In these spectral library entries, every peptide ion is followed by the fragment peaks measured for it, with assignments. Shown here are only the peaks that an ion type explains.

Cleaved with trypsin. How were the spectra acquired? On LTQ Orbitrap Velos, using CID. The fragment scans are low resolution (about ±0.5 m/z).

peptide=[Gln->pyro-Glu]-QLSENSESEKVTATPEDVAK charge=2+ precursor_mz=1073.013
413.1[18] (a4)
441.3[10] (b4)
555.2[10] (b5)
624.3[16] (b6-H2O)
642.1[24] (b6)
658.3[70] (y6)
659.3[13] (y6+i)
753.2[13] (b7-H2O)
759.4[55] (y7)
760.4[12] (y7+i)
771.3[9] (b7)
796.0[19] (y15(2+))
830.4[28] (y8)
853.0[27] (y16(2+))
913.4[8] (y9-H2O)
931.4[100] (y9)
932.5[27] (y9+i)
969.2[9] (b9-H2O)
1030.5[48] (y10)
1031.6[23] (y10+i)
1158.7[25] (y11)
1159.6[9] (y11+i)
1186.6[8] (a11)
1196.5[17] (b11-H2O)
1214.5[46] (b11)
1215.6[26] (b11+i)
1287.7[15] (y12)
1297.6[8] (b12-H2O)
1315.6[11] (b12)
1316.6[9] (b12+i)
1374.8[21] (y13)
1375.7[23] (y13+i)
1469.6[38] (b14-H2O)
1487.6[20] (b14)
1503.7[10] (y14)
1590.7[7] (y15)
1696.7[7] (b16-NH3)
1828.7[19] (b17)
1829.7[10] (b17+i)
1927.9[9] (b18)
1928.7[8] (b18+i)
Assignment confidence: very high, 99%